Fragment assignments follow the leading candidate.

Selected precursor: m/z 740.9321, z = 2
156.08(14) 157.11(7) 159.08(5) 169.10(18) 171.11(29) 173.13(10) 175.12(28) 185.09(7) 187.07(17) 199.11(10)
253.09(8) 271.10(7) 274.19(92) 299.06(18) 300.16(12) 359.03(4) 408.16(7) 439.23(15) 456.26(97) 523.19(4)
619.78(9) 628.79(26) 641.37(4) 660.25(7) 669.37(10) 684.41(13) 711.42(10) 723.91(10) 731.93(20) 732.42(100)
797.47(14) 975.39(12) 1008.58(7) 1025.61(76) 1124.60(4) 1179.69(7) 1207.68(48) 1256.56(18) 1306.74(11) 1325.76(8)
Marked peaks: 175.12 y1+ +R; 274.19 y2+ +V; 684.41 y6+; 1025.61 y9+ +NVK; 456.26 b4+; 669.37 b6+ +NV; 797.47 b7+ +K; 1207.68 b11+; 1306.74 b12+ +V; 157.11 y1-H2O+; 1008.58 y9-NH3+; 439.23 b4-NH3+; 641.37 a6+; 1179.69 a11+; 731.93 precursor-H2O++; 732.42 precursor-NH3++; 169.10 int. PA; 300.16 int. ALD
Peptide call: RALDNVKPALEVR
Certainty: strong
Competing matches: -
PTMs: none
Molecular formula: C64H113N21O19
Calculated monoisotopic mass: 1479.8522 Da
Precursor error: -1.7 ppm
Cleavages seen: 5 of 12
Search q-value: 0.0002
Residues whose order the peaks leave open: R1-D4, N5-V6, P8-E11

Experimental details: Taxonomy: Mycobacterium tuberculosis TBR27. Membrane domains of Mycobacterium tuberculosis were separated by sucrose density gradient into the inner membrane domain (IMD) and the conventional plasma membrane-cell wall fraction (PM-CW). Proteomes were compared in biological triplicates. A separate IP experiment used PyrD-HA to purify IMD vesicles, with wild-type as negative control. Experimental condition: material: inner membrane domain fraction; medium: Middlebrook 7H9 with OADC. enzyme=trypsin. Acquired on Q Exactive.